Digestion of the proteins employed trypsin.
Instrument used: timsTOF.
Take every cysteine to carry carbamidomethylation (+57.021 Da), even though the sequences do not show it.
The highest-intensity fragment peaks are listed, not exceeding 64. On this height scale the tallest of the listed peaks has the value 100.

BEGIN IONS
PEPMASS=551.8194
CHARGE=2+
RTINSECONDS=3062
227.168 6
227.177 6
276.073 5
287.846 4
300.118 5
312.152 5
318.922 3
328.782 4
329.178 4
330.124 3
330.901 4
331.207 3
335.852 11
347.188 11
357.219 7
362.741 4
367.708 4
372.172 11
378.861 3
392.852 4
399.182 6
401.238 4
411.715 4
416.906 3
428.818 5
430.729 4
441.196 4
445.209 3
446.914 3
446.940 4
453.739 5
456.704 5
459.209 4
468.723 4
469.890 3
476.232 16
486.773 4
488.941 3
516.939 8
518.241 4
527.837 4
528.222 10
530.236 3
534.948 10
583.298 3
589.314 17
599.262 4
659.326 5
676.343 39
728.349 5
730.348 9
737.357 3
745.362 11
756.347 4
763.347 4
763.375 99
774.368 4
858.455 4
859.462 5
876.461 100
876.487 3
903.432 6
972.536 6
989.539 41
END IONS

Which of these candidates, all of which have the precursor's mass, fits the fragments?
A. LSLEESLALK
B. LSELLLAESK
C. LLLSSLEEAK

The answer is LLLSSLEEAK, option C. Matching b and y ions: 2 for A, 1 for B and 7 for C.

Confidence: confident, 99%
Interpreted peaks:
329.18: y3-H2O
330.12: internal-EEA
347.19: y3
372.17: internal-LEE
401.24: internal-LLSS
459.21: y4-NH3
476.23: y4
589.31: y5
659.33: y6-NH3
676.34: y6
745.36: y7-H2O
763.38: y7
858.46: y8-H2O
876.46: y8
989.54: y9